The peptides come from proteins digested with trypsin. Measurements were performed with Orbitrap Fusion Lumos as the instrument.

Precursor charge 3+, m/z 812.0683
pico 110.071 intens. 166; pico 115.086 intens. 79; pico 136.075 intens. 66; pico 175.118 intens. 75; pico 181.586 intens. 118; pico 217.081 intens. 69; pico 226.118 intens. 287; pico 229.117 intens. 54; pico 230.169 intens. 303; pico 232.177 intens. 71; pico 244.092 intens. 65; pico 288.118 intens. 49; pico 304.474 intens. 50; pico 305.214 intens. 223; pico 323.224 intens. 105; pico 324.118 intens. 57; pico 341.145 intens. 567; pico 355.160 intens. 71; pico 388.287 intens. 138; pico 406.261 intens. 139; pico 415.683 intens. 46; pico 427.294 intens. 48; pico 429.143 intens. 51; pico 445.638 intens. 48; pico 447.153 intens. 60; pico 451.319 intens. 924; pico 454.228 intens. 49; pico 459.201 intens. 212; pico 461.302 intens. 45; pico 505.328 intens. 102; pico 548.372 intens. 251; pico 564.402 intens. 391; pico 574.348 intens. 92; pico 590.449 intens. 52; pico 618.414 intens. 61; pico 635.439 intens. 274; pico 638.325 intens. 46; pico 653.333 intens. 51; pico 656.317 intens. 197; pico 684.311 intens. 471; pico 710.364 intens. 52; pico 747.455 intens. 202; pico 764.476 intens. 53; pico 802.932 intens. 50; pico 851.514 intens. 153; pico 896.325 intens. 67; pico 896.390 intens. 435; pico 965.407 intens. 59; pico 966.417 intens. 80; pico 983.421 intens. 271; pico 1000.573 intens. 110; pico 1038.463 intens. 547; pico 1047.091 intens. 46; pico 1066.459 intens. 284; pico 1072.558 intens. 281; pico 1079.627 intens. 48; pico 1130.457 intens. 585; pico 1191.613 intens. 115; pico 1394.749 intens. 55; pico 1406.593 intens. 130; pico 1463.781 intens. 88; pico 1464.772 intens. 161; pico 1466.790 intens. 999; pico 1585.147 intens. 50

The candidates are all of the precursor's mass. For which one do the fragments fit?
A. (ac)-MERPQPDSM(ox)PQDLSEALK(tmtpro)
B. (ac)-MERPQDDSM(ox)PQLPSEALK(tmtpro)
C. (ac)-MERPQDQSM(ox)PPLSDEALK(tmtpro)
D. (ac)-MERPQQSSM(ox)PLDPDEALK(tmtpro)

Chosen: A ((ac)-MERPQPDSM(ox)PQDLSEALK(tmtpro)).

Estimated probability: 99%
Ion assignments: {"288.12": "int. SEA", "305.21": "intact tag", "341.15": "int. QPD", "447.15": "int. PDSM(ox)", "451.32": "y1", "454.23": "int. PQDL", "459.20": "b3", "564.40": "y2", "618.41": "y3-NH3", "635.44": "y3", "656.32": "a5", "684.31": "b5", "747.46": "y4-NH3", "764.48": "y4", "851.51": "y5", "896.39": "b7", "965.41": "b8-H2O", "983.42": "b8", "1066.46": "b9-CH4SO", "1079.63": "y7", "1130.46": "b9", "1406.59": "b12-CH4SO"}